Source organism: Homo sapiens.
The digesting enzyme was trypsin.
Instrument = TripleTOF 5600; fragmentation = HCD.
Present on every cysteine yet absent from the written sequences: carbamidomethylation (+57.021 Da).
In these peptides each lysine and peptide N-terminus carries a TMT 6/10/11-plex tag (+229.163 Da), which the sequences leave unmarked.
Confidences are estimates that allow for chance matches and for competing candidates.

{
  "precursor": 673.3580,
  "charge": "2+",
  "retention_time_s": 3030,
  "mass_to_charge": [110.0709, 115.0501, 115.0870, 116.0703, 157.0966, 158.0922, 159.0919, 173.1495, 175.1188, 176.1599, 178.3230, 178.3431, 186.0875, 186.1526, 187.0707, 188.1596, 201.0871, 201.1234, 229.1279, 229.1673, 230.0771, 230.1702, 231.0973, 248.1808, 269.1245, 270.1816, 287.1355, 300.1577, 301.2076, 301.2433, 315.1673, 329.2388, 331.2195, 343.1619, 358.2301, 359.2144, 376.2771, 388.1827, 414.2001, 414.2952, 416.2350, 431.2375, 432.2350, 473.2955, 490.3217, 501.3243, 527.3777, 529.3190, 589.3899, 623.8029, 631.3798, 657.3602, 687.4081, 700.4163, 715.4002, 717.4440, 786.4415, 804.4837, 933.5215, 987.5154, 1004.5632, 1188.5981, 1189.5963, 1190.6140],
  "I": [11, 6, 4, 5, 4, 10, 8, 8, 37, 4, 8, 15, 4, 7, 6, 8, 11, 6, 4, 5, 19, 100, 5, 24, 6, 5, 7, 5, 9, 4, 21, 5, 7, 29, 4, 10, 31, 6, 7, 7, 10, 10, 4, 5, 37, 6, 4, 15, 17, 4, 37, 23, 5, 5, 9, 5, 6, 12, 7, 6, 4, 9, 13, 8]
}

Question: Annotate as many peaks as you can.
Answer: [(175.1188, "y1 +R"), (431.2375, "y4 +GQA"), (987.5154, "y9"), (359.2144, "b1 +E"), (416.2350, "b2 +G"), (529.3190, "b3 +L"), (715.4002, "b4 +W"), (786.4415, "b5 +A"), (158.0922, "y1-NH3"), (229.1279, "y2-NH3"), (331.2195, "a1"), (501.3243, "a3"), (687.4081, "a4"), (159.0919, "imm. W"), (230.1702, "tag ion")]

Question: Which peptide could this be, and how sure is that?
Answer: EGLWAEGQAR - 0.99